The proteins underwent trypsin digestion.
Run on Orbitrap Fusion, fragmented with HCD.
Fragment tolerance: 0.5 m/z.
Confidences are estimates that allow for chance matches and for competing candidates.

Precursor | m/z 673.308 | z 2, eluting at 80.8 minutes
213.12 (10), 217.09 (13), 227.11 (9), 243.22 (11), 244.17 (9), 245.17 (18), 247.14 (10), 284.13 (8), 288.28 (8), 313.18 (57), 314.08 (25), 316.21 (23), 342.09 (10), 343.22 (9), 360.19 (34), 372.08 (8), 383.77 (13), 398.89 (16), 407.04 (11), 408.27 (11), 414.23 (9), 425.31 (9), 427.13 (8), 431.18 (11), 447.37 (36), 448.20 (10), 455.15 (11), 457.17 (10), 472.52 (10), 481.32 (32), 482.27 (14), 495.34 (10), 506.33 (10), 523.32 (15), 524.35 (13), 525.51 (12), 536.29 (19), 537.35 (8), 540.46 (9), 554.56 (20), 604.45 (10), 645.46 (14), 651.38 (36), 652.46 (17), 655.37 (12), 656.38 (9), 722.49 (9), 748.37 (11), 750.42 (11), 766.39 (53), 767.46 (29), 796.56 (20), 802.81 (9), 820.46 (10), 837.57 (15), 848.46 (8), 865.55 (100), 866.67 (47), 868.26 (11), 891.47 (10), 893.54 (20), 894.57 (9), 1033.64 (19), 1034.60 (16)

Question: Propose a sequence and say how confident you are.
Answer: DPFYQDVPAFF
Estimated probability: 99%
Other candidates: -

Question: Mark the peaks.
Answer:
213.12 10 b2
217.09 13 ?
227.11 9 ?
243.22 11 ?
244.17 9 ?
245.17 18 ?
247.14 10 ?
284.13 8 ?
288.28 8 ?
313.18 57 y2
314.08 25 ?
316.21 23 ?
342.09 10 ?
343.22 9 ?
360.19 34 b3
372.08 8 ?
383.77 13 ?
398.89 16 ?
407.04 11 ?
408.27 11 ?
414.23 9 ?
425.31 9 ?
427.13 8 ?
431.18 11 ?
447.37 36 ?
448.20 10 ?
455.15 11 ?
457.17 10 ?
472.52 10 ?
481.32 32 y4
482.27 14 y4 iso1
495.34 10 a4
506.33 10 ?
523.32 15 b4
524.35 13 ?
525.51 12 ?
536.29 19 ?
537.35 8 ?
540.46 9 ?
554.56 20 ?
604.45 10 ?
645.46 14 ?
651.38 36 b5
652.46 17 b5 iso1
655.37 12 ?
656.38 9 ?
722.49 9 ?
748.37 11 b6-H2O
750.42 11 ?
766.39 53 b6
767.46 29 b6 iso1
796.56 20 ?
802.81 9 ?
820.46 10 ?
837.57 15 ?
848.46 8 b7-NH3
865.55 100 b7
866.67 47 b7 iso1
868.26 11 ?
891.47 10 ?
893.54 20 ?
894.57 9 ?
1033.64 19 b9
1034.60 16 ?

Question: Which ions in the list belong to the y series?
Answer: y2 and y4.

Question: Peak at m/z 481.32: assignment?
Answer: m/z 481.32 is assigned as y4, that is, the last 4 residues (PAFF), charge 1+.